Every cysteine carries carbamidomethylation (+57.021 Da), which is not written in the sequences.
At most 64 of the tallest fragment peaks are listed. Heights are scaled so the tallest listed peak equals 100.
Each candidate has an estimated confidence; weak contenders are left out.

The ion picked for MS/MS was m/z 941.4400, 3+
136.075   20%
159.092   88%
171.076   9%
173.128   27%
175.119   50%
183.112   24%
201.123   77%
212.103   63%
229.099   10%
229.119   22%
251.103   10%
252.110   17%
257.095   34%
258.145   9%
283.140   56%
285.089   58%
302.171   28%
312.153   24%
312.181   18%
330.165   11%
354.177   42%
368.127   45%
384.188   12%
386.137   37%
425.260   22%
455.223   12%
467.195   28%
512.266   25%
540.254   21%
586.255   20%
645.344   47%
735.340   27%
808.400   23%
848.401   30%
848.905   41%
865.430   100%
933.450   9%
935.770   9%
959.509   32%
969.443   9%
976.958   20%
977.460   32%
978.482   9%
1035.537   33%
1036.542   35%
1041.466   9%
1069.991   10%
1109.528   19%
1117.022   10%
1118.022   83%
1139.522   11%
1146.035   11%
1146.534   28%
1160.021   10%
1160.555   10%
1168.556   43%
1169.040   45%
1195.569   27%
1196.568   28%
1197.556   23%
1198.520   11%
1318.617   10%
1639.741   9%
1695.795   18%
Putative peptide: EVTVTPN[Deamidated]AAWGGEGSLGCGIGYGYLHR
ID confidence: fairly confident
Could also be: EVTVTPNAAWGGEGSLGCGIGYGYLHR as its M+1 isotope, doubtful
The extra dalton could be deamidation or an isotope peak.
Elemental formula: C124H184N34O40S | Theoretical neutral mass: 2821.3130 Da | Precursor mass error: -5.2 ppm | Explained intensity: 46% | Cleavages seen: 12 of 26 | Organism: Homo sapiens | Measured neutral mass: 2821.298 Da
Assignments (top candidate): [(175.119, "y1"), (312.181, "y2"), (425.260, "y3"), (645.344, "y5"), (808.400, "y6"), (865.430, "y7"), (1035.537, "y9"), (1195.569, "y10"), (1695.795, "y16"), (848.401, "y16(2+)"), (1197.556, "y23(2+)"), (229.119, "b2"), (330.165, "b3"), (312.153, "b3-H2O"), (512.266, "b5-H2O"), (1109.528, "b11-H2O"), (201.123, "a2"), (302.171, "a3"), (935.770, "precursor-NH3(3+)"), (258.145, "internal GSL"), (136.075, "immonium Y"), (159.092, "immonium W"), (848.905, "y16(2+)+i"), (1036.542, "y9+i"), (1196.568, "y10+i")]

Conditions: In terms of species, the sample is from Homo sapiens. Digestion enzyme: trypsin. Fragmentation used: HCD.